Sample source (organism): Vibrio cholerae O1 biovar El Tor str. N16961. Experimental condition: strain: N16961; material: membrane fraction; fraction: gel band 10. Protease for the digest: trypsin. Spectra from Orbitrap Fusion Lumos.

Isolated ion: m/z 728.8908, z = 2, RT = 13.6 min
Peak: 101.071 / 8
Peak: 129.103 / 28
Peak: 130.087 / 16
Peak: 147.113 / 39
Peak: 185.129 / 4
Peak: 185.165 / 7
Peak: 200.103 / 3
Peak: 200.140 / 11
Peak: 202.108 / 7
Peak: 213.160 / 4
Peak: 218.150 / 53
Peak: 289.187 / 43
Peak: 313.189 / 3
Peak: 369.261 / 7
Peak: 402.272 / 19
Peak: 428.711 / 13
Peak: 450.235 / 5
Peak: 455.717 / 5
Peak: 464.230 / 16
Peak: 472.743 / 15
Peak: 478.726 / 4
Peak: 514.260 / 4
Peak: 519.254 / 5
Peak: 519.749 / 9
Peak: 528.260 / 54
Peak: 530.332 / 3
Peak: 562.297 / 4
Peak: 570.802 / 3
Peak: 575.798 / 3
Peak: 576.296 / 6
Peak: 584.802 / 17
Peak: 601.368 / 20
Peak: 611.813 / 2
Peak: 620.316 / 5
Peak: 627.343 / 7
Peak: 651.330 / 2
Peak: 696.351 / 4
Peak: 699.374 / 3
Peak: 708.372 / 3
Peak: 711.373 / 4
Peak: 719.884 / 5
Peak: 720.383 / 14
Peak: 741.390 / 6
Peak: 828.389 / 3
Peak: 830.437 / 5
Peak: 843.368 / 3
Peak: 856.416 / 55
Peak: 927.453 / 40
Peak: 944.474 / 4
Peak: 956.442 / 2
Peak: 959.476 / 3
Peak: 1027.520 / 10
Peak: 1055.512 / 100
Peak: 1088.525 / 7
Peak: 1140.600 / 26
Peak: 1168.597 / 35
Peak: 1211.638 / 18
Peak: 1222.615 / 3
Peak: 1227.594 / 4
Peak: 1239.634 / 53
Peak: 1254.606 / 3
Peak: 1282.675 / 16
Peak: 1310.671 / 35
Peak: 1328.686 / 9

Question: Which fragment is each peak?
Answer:
  101.07 immonium Q
  129.10 y1-H2O+
  130.09 y1-NH3+
  147.11 y1+
  185.13 internal LA
  185.17 a2+
  200.10 internal AQ
  200.14 y2-H2O+
  213.16 b2+
  218.15 y2+
  289.19 y3+
  313.19 internal AQL
  369.26 b3+
  402.27 y4+
  428.71 b7++
  455.72 b8-NH3++
  464.23 b8++
  519.25 b9-H2O++
  519.75 b9-NH3++
  528.26 b9++
  530.33 y5+
  575.80 b10-H2O++
  584.80 b10++
  601.37 y6+
  611.81 b11-NH3++
  620.32 b11++
  627.34 b5+
  699.37 y7-NH3+
  719.88 precursor-H2O++
  720.38 precursor-NH3++
  741.39 b6+
  830.44 y8+
  856.42 b7+
  927.45 b8+
  959.48 y9+
  1027.52 a9+
  1055.51 b9+
  1088.53 y10+
  1140.60 a10+
  1168.60 b10+
  1211.64 a11+
  1222.62 b11-NH3+
  1227.59 y11-NH3+
  1239.63 b11+
  1282.68 a12+
  1310.67 b12+

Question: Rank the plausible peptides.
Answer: VLREENDAQLAAK
Match probability: 99%

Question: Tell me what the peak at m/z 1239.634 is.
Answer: m/z 1239.634 corresponds to b11+, i.e. the first 11 residues (VLREENDAQLA), charge 1+.

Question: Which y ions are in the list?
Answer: y1, y2, y3, y4, y5, y6, y8, y9 and y10.

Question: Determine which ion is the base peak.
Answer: The ion at m/z 1055.512 is b9+, corresponding to the first 9 residues (VLREENDAQ), charge 1+.

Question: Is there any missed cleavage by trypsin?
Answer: Yes, 1; the enzyme did not cut after R3.